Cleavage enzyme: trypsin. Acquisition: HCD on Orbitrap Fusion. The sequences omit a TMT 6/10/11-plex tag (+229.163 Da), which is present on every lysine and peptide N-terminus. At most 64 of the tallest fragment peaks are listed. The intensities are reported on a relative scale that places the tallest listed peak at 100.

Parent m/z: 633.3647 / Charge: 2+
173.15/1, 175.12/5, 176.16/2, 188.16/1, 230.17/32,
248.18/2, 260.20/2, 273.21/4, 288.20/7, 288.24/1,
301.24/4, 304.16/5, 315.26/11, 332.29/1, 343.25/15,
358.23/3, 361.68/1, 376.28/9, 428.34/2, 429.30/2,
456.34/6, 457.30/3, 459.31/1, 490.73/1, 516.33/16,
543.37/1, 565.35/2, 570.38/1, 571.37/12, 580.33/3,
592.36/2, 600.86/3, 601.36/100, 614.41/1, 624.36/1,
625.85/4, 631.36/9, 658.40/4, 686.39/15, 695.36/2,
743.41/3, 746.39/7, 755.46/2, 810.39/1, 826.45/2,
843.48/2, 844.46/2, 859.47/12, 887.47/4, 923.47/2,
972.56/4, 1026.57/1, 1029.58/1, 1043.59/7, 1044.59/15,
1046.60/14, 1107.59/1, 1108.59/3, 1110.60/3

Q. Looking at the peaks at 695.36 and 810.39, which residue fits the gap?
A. Peak-to-peak difference 115.03; matches aspartate (D), residue mass 115.03.

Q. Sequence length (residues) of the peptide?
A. 7 residues in total.

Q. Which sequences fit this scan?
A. IIDDGM(+15.99)K
Match probability: 0.99

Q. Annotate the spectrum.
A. y1 (376.28), y3 (580.33), y4 (695.36), y5 (810.39), y6 (923.47), b1 (343.25), b2 (456.34), b3 (571.37), b4 (686.39), b5 (743.41), y2-CH4SO (459.31), y3-CH4SO (516.33), y4-CH4SO (631.36), y5-CH4SO (746.39), y6-CH4SO (859.47), b6-CH4SO (826.45), a1 (315.26), a2 (428.34), a3 (543.37), a4 (658.40), prec-CH4SO++ (601.36), prec-H2O++ (624.36), tag ion (230.17)

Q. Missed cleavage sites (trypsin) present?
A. No missed cleavages.

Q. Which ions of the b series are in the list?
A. b1, b2, b3, b4 and b5.